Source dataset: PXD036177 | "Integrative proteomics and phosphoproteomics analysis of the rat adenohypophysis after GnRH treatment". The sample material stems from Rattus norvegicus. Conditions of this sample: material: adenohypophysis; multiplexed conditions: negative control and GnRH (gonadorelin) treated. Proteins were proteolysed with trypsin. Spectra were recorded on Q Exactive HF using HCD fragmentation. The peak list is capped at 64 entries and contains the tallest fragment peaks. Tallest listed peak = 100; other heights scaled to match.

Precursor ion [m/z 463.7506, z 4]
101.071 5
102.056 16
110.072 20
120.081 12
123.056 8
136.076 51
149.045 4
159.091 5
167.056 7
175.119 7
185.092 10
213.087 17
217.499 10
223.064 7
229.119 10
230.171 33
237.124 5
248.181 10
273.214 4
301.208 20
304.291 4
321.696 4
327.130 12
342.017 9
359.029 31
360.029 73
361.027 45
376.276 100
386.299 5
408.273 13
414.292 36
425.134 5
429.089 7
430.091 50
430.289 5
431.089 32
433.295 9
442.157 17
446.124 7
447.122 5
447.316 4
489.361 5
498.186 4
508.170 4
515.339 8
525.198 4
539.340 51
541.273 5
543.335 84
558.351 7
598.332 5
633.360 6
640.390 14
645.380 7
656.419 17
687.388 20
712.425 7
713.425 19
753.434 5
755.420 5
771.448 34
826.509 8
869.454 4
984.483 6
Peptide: (tmt)-ALELDPDNDTYK(tmt)
Confidence: 99%
Other possibilities: none in contention
Modifications: a TMT 6/10/11-plex tag on the N-terminus and a TMT 6/10/11-plex tag on K12; Formula: C76[13C]8H132N16[15N]2O28; Mass error: +3.5 ppm; Bonds covered: 11 of 11; Taxon: Rattus norvegicus; Measured neutral mass: 1850.973 Da; Order not shown by the fragments: none
Fragment ions: 376.276: y1, 539.340: y2, 640.390: y3, 755.420: y4, 869.454: y5, 984.483: y6, 541.273: y7²⁺, 301.208: b1, 414.292: b2, 543.335: b3, 656.419: b4, 771.448: b5, 753.434: b5-H2O, 273.214: a1, 386.299: a2, 515.339: a3, 185.092: int(DP-CO), 213.087: int(DP), 229.119: int(LD), 327.130: int(PDN), 442.157: int(DPDN), 102.056: imm. E, 136.076: imm. Y, 230.171: intact tag